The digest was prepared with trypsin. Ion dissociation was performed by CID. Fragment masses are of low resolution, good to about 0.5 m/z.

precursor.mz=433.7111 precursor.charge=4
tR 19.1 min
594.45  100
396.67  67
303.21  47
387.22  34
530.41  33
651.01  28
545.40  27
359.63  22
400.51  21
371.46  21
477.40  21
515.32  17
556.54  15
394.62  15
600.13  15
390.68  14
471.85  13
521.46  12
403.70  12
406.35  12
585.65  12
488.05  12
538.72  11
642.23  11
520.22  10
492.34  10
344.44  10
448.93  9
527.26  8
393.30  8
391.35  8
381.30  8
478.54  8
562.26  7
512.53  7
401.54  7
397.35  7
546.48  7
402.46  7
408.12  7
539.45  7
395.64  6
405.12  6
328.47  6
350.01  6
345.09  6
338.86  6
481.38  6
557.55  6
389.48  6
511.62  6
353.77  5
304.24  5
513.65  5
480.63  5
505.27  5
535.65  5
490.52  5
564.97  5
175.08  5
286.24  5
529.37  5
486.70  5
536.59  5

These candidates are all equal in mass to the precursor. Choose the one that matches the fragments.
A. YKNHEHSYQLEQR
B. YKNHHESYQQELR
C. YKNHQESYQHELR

Answer: A, YKNHEHSYQLEQR.

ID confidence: confident, 99%
Peak annotations: y2 = 303.21, b3 = 406.35, b7^2+ = 448.93, a4 = 515.32, b12^3+ = 520.22, b8-18^2+ = 521.46, b8^2+ = 530.41, y4 = 545.40, y4 isotope = 546.48, b9^2+ = 594.45, b10^2+ = 651.01